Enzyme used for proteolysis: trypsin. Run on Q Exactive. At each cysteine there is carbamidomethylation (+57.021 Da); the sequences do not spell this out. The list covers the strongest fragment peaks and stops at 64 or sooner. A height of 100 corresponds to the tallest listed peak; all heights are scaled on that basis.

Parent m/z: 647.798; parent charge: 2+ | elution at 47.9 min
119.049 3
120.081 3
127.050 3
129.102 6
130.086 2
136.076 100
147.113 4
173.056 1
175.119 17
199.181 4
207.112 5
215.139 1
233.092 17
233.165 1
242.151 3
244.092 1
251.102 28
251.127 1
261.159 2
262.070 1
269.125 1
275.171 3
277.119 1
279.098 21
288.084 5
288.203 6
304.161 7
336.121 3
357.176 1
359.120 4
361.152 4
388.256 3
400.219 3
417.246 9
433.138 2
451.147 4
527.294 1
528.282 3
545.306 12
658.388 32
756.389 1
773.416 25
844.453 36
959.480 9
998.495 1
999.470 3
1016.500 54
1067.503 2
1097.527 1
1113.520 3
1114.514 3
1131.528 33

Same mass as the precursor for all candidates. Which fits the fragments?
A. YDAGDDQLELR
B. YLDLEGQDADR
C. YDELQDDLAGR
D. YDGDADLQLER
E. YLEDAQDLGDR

Chosen: D (YDGDADLQLER). Matches (b and y ions) = 8 for A, 2 for B, 4 for C, 13 for D and 2 for E.

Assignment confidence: near certain
Matched peaks: {"175.119": "y1", "304.161": "y2", "417.246": "y3", "545.306": "y4", "658.388": "y5", "773.416": "y6", "844.453": "y7", "959.480": "y8", "1016.500": "y9", "1131.528": "y10", "279.098": "b2", "336.121": "b3", "451.147": "b4", "400.219": "y3-NH3", "527.294": "y4-H2O", "528.282": "y4-NH3", "756.389": "y6-NH3", "998.495": "y9-H2O", "999.470": "y9-NH3", "1113.520": "y10-H2O", "433.138": "b4-H2O", "251.102": "a2", "173.056": "int. DG", "242.151": "int. LQ", "244.092": "int. GDA", "288.084": "int. DGD", "357.176": "int. DLQ", "359.120": "int. DGDA", "136.076": "immonium Y", "1114.514": "y10-H2O 13C"}